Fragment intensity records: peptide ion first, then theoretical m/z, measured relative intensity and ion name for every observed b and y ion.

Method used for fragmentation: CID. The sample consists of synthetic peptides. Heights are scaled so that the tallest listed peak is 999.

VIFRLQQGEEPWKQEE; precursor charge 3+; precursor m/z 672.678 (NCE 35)
213.160 | 24 (b2)
277.103 | 22 (y2)
315.210 | 10 (b5^2+)
360.172 | 4 (y5^2+)
360.228 | 4 (b3)
379.240 | 6 (b6^2+)
405.162 | 27 (y3)
408.698 | 378 (y6^2+)
443.269 | 52 (b7^2+)
471.780 | 27 (b8^2+)
473.219 | 30 (y7^2+)
516.329 | 29 (b4)
533.257 | 79 (y4)
536.301 | 185 (b9^2+)
537.741 | 25 (y8^2+)
600.822 | 739 (b10^2+)
629.413 | 28 (b5)
630.281 | 50 (y10^2+)
649.349 | 47 (b11^2+)
694.310 | 15 (y11^2+)
719.336 | 40 (y5)
742.388 | 122 (b12^2+)
750.852 | 17 (y12^2+)
757.472 | 65 (b6)
806.436 | 157 (b13^2+)
816.389 | 393 (y6)
828.902 | 25 (y13^2+)
870.465 | 483 (b14^2+)
885.531 | 74 (b7)
902.437 | 357 (y14^2+)
934.986 | 999 (b15^2+)
942.552 | 21 (b8)
945.431 | 69 (y7)
958.979 | 19 (y15^2+)
1071.595 | 61 (b9)
1074.474 | 11 (y8)
1131.495 | 25 (y9)
1200.637 | 170 (b10)
1483.769 | 5 (b12)
1611.864 | 3 (b13)

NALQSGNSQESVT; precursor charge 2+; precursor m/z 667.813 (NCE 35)
219.134 | 48 (y2)
299.171 | 497 (b3)
306.166 | 77 (y3)
427.230 | 507 (b4)
435.209 | 135 (y4)
514.262 | 156 (b5)
563.267 | 108 (y5)
571.283 | 65 (b6)
650.299 | 999 (y6)
685.326 | 292 (b7)
764.342 | 68 (y7)
772.358 | 135 (b8)
821.364 | 206 (y8)
900.417 | 289 (b9)
908.396 | 967 (y9)
1029.460 | 382 (b10)
1036.454 | 497 (y10)
1116.492 | 298 (b11)
1149.538 | 17 (y11)
1215.560 | 94 (b12)
1220.575 | 1 (y12)

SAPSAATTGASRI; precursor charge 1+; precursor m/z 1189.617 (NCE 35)
414.198 | 17 (b5)
446.272 | 10 (y4)
503.294 | 44 (y5)
604.341 | 85 (y6)
687.331 | 23 (b8)
705.389 | 101 (y7)
744.352 | 53 (b9)
776.426 | 91 (y8)
815.389 | 55 (b10)
847.463 | 204 (y9)
934.495 | 36 (y10)
1031.548 | 294 (y11)
1058.522 | 999 (b12)
1102.585 | 34 (y12)

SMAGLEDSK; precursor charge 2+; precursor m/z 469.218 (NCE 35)
147.113 | 16 (y1)
219.080 | 305 (b2)
234.145 | 40 (y2)
290.117 | 110 (b3)
296.153 | 3 (y5^2+)
324.664 | 2 (y6^2+)
347.138 | 27 (b4)
349.172 | 36 (y3)
360.182 | 36 (y7^2+)
425.702 | 49 (y8^2+)
460.222 | 772 (b5)
478.214 | 118 (y4)
589.265 | 18 (b6)
591.298 | 59 (y5)
648.320 | 276 (y6)
704.292 | 39 (b7)
719.357 | 999 (y7)
791.324 | 32 (b8)